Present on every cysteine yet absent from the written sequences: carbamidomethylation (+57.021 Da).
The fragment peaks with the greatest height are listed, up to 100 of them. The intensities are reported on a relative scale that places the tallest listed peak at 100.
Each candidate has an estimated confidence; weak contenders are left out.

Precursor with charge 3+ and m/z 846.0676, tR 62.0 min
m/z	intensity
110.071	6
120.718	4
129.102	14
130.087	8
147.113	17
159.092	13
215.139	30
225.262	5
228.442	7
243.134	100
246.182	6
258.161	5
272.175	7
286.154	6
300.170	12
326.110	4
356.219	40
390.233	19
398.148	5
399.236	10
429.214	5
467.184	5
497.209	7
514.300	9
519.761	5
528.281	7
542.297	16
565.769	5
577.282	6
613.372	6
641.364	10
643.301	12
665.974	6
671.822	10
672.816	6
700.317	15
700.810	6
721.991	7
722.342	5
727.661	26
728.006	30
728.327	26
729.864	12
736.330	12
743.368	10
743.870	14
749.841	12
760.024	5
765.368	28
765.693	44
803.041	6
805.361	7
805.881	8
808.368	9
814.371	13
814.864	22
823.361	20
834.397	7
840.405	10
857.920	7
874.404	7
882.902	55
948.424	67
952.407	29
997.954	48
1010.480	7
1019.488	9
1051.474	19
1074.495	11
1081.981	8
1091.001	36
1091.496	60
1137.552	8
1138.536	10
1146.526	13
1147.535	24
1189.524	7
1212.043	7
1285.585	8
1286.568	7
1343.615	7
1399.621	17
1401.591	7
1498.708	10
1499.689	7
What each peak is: b2 243.134 | y18^2 948.424 | y20^2 isotope 1091.496 | y17^2 882.902 | y19^2 997.954 | b3 356.219 | y20^2 1091.001 | a2 215.139 | y9 952.407 | y20^3 727.661 | y21^2 1147.535 | y8 823.361 | y4 390.233 | y10 1051.474 | y14 1399.621 | y1 147.113 | b4 542.297 | y14^2 700.317 | b13^2 isotope 743.870 | y1-18 129.102 | imm W 159.092 | y16^2 814.371 | y7 736.330 | y15^2 749.841 | y12^2 643.301 | IW internal 300.170 | b5 641.364 | b13^2 743.368 | parent-17^3 840.405 | y15 1498.708 | IWV internal 399.236 | y21-18^2 1138.536 | a4 514.300 | y12 1285.585 | y20-18^2 1081.981 | y1-17 130.087 | y8-18 805.361 | y22^2 1212.043 | IW-28 internal 272.175 | EIWV internal 528.281 | y2 246.182 | a5 613.372 | imm H 110.071 | WV internal 286.154 | MHE internal 398.148 | WV-28 internal 258.161 | EIW internal 429.214 | b8^2 519.761
Possible peptides:
- IEIWVMHEVGGPHVESCGEGSVK 99%
Modifications: only the fixed ones | Theoretical neutral mass: 2535.1886 Da | Bond coverage: 17 of 22 | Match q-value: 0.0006 | Protein's organism: Rattus norvegicus | Precursor neutral mass: 2535.181 Da

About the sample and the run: The sample was taken from Rattus norvegicus. Sample conditions: material: decellularized polycaprolactone fiber reinforced biotube. Peptides were produced with trypsin as the protease. Mass spectrometer: Orbitrap Fusion. Fragmentation method: HCD.